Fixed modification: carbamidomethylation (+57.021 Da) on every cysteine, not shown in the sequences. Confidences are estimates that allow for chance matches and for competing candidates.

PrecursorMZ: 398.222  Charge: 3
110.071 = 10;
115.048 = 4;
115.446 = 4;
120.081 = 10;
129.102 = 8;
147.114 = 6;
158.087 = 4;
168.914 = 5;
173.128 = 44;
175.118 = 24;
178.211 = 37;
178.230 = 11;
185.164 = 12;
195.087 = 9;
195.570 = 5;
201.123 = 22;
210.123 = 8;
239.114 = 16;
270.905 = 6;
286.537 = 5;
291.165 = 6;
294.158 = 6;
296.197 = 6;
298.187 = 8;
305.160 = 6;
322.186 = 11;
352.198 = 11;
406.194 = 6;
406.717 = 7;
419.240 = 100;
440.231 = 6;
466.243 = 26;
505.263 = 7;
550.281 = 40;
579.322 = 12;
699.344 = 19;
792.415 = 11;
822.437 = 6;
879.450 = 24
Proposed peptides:
- LSLSK[+114.0429]MPFR (0.99)
Mods: a diglycine remnant of ubiquitin on K5; Molecular formula: C53H89N15O14S; Backbone bonds with an ion: 7 of 8; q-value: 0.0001; Protein: Tubulin-specific chaperone D (TBCD, Q9BTW9); Protein positions: 687-695; Protein's organism: Homo sapiens; Precursor neutral mass: 1191.644 Da; Order taken from the database: L1-S2
What each peak is: y3 (419.24) | a2 (173.13) | y4 (550.28) | y6 (879.45) | y1 (175.12) | b2 (201.12) | y2 (322.19) | y5 (792.42) | immonium F (120.08) | y3(2+) (210.12) | y6(2+) (440.23) | y2-NH3 (305.16) | b3-H2O (296.20)

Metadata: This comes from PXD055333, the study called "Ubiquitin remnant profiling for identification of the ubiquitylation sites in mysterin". Species of origin: Homo sapiens. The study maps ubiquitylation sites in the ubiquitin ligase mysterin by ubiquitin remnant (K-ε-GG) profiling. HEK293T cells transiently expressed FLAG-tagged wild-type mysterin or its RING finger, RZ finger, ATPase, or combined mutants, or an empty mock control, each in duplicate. Conditions of this sample: strain: HEK293T; material: cells; genotype: mysterin wild type overexpression; extract: K-ε-GG ubiquitin remnant peptide enrichment. Digestion: trypsin. The instrument in this experiment was Orbitrap Fusion Lumos; ions were fragmented by HCD.